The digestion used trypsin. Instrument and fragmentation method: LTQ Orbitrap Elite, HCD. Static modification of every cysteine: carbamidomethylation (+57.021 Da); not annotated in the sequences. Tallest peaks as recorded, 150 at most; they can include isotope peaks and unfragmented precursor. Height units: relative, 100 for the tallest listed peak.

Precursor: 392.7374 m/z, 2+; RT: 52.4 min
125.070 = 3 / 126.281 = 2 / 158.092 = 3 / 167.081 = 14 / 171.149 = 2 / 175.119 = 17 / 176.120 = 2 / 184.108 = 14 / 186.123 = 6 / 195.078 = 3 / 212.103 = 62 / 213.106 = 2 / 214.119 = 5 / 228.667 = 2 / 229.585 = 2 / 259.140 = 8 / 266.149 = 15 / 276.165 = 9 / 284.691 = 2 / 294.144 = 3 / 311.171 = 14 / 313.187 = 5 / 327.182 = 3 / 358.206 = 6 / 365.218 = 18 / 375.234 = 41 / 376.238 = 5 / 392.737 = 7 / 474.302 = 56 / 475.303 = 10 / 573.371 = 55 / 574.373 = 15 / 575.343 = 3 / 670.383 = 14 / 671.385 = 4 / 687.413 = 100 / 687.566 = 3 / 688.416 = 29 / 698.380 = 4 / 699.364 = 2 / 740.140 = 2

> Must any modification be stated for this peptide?
Modifications to report: none.

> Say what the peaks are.
y6	687.413
b2	212.103
y4	474.302
y5	573.371
y3	375.234
y6 13C	688.416
y1	175.119
y5 13C	574.373
a2	184.108
y6-NH3	670.383
b3	311.171
y4 13C	475.303
y2	276.165
y2-NH3	259.140
precursor++	392.737
internal-NV-CO	186.123
y3-NH3	358.206
y3 13C	376.238
internal-NVV	313.187
internal-NV	214.119
y6-NH3 13C	671.385
b2-NH3	195.078
b3-NH3	294.144
y1-NH3	158.092
b2 13C	213.106
y1 13C	176.120

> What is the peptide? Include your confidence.
PNVVVTR
Confidence: almost certain
Close rivals: none